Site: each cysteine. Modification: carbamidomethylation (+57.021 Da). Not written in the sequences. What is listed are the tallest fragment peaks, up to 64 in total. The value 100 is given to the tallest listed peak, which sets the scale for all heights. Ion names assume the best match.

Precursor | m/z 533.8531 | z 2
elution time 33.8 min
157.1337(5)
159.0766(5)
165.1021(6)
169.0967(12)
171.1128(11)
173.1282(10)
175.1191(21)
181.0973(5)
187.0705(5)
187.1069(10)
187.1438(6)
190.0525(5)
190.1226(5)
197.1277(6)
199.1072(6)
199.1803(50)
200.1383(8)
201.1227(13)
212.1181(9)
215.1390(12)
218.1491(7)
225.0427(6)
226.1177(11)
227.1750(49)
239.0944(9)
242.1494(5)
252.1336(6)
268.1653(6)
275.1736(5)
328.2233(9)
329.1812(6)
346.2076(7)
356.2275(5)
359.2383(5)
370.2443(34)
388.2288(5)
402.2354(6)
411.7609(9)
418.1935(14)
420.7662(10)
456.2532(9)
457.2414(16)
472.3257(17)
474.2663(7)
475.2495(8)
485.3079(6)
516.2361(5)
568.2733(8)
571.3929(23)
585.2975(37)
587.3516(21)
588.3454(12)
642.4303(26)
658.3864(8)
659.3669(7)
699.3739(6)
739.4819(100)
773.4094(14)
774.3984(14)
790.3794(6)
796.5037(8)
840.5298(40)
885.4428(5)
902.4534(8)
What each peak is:
169.0967 → int PA
171.1128 → int AV
175.1191 → y(1)
181.0973 → int TP-H2O
187.1438 → int LT-CO
197.1277 → int LT-H2O
199.1072 → int TP
199.1803 → a(2)
215.1390 → int LT
227.1750 → b(2)
268.1653 → int PAV
328.2233 → b(3)
359.2383 → y(3)
370.2443 → y(7)++
411.7609 → y(8)-H2O++
420.7662 → y(8)++
472.3257 → y(4)
571.3929 → y(5)
642.4303 → y(6)
739.4819 → y(7)
840.5298 → y(8)
Call: LLTPAVLIAR
Reliability: 99%
PTMs: none | Chemical formula: C50H91N13O12 | Error: +0.6 ppm | Matched intensity: 55% | Cleavages seen: 7 of 9 | Order not fixed by the main ion series: I8-A9

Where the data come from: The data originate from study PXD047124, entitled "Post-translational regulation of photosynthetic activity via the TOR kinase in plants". Taxon: Nicotiana benthamiana. The proteins were cleaved with trypsin. MS instrument: Q Exactive | fragmentation: HCD.